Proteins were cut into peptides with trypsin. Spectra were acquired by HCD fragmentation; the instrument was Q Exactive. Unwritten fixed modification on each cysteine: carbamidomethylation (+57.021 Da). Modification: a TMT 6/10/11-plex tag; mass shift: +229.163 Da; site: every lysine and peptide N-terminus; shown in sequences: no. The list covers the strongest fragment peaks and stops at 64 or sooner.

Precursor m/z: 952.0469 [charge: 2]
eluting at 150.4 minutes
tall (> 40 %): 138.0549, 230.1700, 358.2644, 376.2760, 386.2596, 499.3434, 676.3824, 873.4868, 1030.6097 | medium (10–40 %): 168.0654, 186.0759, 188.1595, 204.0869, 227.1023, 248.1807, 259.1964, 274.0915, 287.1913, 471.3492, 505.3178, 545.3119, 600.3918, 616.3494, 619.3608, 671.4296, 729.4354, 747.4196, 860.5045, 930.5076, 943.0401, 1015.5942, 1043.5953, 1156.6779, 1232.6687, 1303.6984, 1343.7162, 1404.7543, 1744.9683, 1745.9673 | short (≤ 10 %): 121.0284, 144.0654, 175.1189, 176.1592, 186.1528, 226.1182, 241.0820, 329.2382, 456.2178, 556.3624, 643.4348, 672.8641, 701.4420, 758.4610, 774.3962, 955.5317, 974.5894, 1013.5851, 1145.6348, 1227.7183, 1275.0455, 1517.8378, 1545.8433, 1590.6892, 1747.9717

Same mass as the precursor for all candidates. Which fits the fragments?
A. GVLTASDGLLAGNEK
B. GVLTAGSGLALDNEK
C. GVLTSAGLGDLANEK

A, that is, GVLTASDGLLAGNEK. b and y ion matches: 23 for A, 12 for B and 12 for C.

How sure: very strong
Interpreted peaks: 230.1700 [tag ion], 259.1964 [a1], 287.1913 [b1], 358.2644 [a2], 376.2760 [y1], 386.2596 [b2], 471.3492 [a3], 499.3434 [b3], 505.3178 [y2], 600.3918 [b4], 619.3608 [y3], 643.4348 [a5], 671.4296 [b5], 676.3824 [y4], 747.4196 [y5], 758.4610 [b6], 860.5045 [y6], 873.4868 [b7], 930.5076 [b8], 943.0401 [precursor-H2O 2+], 1013.5851 [y8-NH3], 1015.5942 [a9], 1030.6097 [y8], 1043.5953 [b9], 1145.6348 [y9], 1156.6779 [b10], 1227.7183 [b11], 1232.6687 [y10], 1303.6984 [y11], 1404.7543 [y12], 1517.8378 [y13]